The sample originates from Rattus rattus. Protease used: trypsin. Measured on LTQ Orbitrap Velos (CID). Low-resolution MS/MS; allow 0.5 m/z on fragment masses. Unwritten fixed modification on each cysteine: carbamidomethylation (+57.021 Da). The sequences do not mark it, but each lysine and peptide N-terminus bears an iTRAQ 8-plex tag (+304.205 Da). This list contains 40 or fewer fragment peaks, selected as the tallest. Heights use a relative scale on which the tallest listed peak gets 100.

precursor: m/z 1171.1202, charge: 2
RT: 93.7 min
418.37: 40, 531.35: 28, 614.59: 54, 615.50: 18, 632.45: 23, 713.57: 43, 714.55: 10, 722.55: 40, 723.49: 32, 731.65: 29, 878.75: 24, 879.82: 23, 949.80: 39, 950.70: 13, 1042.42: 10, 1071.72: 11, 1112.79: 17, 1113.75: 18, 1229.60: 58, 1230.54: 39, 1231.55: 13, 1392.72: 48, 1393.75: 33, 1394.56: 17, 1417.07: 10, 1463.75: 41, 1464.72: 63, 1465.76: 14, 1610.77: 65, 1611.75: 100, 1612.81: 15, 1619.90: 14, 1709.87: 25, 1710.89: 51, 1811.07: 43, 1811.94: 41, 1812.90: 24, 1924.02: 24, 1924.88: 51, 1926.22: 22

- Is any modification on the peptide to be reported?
  No reportable modification.

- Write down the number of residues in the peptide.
  Number of residues: 18.

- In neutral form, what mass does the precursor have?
  2340.226 Da, obtained as 2 × (m/z − 1.00728).

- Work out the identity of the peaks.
  722.55 y6+; 1071.72 y9+ +YAD; 1229.60 y11+ +GT; 1392.72 y12+ +Y; 1463.75 y13+ +A; 1610.77 y14+ +F; 1709.87 y15+ +V; 1811.07 y16+ +T; 1924.02 y17+ +L; 418.37 b1+ +L; 531.35 b2+ +L; 632.45 b3+ +T; 731.65 b4+ +V; 878.75 b5+ +F; 949.80 b6+ +A; 1112.79 b7+ +Y; 1619.90 b12+; 713.57 b4-H2O+; 714.55 b4-H2O+ iso1; 950.70 b6+ iso1; 1230.54 y11+ iso1; 1393.75 y12+ iso1; 1811.94 y16+ iso1

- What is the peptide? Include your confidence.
  LLTVFAYGTYADYLAEAR, probability 99%

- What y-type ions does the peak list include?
  y6, y9, y11, y12, y13, y14, y15, y16 and y17.

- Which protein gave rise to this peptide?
  COP9 signalosome subunit 7A (Cops7a, G3V8Z9, Rattus norvegicus), residues 85 to 102.

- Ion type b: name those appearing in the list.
  b1, b2, b3, b4, b5, b6, b7 and b12.